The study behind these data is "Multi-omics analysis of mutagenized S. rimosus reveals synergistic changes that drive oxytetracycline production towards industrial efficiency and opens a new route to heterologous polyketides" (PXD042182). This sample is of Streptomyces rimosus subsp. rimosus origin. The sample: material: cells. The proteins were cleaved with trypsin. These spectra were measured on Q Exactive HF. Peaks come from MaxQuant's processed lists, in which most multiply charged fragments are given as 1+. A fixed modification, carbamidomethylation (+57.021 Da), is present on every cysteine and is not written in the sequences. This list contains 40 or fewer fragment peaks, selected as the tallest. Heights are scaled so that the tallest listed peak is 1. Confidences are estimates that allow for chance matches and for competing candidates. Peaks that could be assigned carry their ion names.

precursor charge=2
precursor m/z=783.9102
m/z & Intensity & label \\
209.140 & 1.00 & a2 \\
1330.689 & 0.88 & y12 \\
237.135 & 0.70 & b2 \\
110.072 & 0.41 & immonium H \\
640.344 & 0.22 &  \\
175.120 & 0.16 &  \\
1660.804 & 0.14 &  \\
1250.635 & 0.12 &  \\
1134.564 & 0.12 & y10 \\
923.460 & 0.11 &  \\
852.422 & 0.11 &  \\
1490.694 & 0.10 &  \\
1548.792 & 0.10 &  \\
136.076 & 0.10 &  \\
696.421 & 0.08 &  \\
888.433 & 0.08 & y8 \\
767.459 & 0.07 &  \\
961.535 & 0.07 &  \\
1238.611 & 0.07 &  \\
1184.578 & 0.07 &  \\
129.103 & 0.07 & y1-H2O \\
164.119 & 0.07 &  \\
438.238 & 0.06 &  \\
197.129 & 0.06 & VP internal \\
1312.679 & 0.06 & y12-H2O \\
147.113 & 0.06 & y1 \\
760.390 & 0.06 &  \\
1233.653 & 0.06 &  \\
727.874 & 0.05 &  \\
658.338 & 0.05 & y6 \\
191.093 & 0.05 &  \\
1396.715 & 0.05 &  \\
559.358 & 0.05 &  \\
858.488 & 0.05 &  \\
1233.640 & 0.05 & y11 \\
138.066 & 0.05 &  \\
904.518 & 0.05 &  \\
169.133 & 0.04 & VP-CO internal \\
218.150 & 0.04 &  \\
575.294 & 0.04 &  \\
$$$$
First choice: HVPVFVTESMVGHK [0.90]
Precursor mass error: +2.2 ppm | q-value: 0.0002 | Protein match: Small ribosomal subunit protein uS19 (rpsS, A0ABY3Z4J7) | Taxon: Streptomyces rimosus